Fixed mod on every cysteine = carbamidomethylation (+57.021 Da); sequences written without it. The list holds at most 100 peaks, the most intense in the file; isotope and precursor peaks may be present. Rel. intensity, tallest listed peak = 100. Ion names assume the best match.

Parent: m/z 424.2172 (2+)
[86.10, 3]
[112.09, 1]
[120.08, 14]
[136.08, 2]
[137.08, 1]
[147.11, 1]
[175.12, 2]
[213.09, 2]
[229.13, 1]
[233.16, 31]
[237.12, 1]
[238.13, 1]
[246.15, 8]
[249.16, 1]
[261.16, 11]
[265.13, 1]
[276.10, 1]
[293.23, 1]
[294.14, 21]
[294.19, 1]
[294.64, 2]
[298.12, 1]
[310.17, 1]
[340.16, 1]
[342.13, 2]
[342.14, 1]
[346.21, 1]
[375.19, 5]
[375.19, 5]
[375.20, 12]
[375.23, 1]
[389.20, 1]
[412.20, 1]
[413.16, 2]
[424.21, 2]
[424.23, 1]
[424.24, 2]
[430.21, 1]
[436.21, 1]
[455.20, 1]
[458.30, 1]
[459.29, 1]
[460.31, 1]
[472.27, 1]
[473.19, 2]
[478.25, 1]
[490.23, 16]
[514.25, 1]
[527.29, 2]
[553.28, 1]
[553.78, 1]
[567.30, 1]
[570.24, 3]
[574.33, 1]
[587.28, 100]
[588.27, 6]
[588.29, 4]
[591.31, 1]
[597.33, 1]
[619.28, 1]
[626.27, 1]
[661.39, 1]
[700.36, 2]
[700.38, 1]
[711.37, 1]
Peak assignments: 86.10 L/I immonium, 112.09 R-NH3 immonium, 120.08 F immonium, 175.12 y1, 229.13 y2-NH3, 233.16 a2, 246.15 y2, 261.16 b2, 294.14 y5++, 294.64 y5++ iso1, 342.13 int. PDE, 375.19 y3, 473.19 y4-NH3, 490.23 y4, 570.24 y5-NH3, 587.28 y5, 700.36 y6
Proposed peptides: {"FLPDEAR": "99%"}
Modified residues: none; Bond coverage: 6 of 6; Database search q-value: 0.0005; Precursor neutral mass: 846.420 Da

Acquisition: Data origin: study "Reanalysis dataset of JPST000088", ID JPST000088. The material is from Homo sapiens. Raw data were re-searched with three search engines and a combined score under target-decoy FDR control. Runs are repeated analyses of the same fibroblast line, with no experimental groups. Protease: trypsin. The instrument was TripleTOF 5600.